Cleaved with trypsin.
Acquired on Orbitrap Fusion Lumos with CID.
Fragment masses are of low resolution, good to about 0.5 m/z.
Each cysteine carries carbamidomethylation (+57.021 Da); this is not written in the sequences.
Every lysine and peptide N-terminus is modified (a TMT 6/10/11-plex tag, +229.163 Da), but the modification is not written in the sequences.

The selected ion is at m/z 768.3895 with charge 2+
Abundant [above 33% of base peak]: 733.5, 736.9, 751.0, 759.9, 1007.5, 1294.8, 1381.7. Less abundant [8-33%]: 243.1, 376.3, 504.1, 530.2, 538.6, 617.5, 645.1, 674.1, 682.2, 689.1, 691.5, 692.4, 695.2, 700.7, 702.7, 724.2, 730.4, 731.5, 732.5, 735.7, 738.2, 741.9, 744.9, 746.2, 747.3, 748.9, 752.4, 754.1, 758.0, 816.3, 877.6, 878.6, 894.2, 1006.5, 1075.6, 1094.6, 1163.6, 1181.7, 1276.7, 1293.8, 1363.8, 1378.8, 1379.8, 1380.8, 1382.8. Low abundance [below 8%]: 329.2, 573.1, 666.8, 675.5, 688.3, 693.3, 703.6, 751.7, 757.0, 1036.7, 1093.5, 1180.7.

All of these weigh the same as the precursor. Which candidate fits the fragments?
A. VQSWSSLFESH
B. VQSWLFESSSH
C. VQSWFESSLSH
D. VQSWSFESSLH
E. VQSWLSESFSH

Option C, VQSWFESSLSH. Matched b and y ions by option: 5 for A, 6 for B, 10 for C, 5 for D and 6 for E.

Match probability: 99%
Interpreted peaks: 243.1 [y2] | 329.2 [b1] | 530.2 [y5] | 730.4 [b4] | 877.6 [b5] | 1006.5 [b6] | 1075.6 [b7-H2O] | 1093.5 [b7] | 1163.6 [b8-NH3] | 1180.7 [b8] | 1276.7 [b9-NH3] | 1293.8 [b9] | 1363.8 [b10-NH3] | 1380.8 [b10]